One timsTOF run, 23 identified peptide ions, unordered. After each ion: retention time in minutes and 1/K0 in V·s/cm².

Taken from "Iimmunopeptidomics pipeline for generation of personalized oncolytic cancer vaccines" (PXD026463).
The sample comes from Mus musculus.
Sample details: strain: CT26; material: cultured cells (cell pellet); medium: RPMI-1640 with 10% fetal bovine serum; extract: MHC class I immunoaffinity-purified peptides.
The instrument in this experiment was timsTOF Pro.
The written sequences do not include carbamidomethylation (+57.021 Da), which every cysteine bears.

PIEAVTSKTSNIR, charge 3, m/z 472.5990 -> 1/K0 0.835, RT 15.7 min
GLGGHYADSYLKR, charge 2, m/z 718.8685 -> 1/K0 1.083, RT 11.7 min
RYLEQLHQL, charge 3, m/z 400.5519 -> 1/K0 0.746, RT 15.5 min
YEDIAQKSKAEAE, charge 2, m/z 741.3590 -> 1/K0 1.037, RT 10.2 min
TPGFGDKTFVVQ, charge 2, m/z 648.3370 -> 1/K0 0.961, RT 19.8 min
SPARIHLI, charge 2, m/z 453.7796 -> 1/K0 0.838, RT 13.9 min
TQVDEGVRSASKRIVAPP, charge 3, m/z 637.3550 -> 1/K0 0.916, RT 14.6 min
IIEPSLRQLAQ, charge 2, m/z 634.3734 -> 1/K0 0.940, RT 20.1 min
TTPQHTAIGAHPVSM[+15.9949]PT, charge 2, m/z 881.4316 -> 1/K0 1.116, RT 11.2 min
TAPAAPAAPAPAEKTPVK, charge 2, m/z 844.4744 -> 1/K0 1.185, RT 12.9 min
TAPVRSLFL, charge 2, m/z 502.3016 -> 1/K0 0.861, RT 21.9 min
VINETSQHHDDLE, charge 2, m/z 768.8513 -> 1/K0 1.050, RT 10.4 min
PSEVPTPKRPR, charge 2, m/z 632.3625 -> 1/K0 0.965, RT 9.2 min
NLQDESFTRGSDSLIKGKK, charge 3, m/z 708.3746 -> 1/K0 0.937, RT 13.7 min
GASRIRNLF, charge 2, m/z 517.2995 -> 1/K0 0.889, RT 17.5 min
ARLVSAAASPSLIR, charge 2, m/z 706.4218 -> 1/K0 1.045, RT 15.7 min
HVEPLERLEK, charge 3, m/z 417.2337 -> 1/K0 0.767, RT 11.5 min
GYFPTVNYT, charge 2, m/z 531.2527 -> 1/K0 0.857, RT 23.2 min
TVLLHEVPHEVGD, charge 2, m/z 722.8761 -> 1/K0 1.045, RT 16.6 min
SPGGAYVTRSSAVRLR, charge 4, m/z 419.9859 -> 1/K0 0.792, RT 12.1 min
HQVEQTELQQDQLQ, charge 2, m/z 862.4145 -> 1/K0 1.100, RT 14.2 min
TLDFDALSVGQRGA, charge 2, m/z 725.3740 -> 1/K0 1.016, RT 22.6 min
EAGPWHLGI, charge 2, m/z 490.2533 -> 1/K0 0.837, RT 23.0 min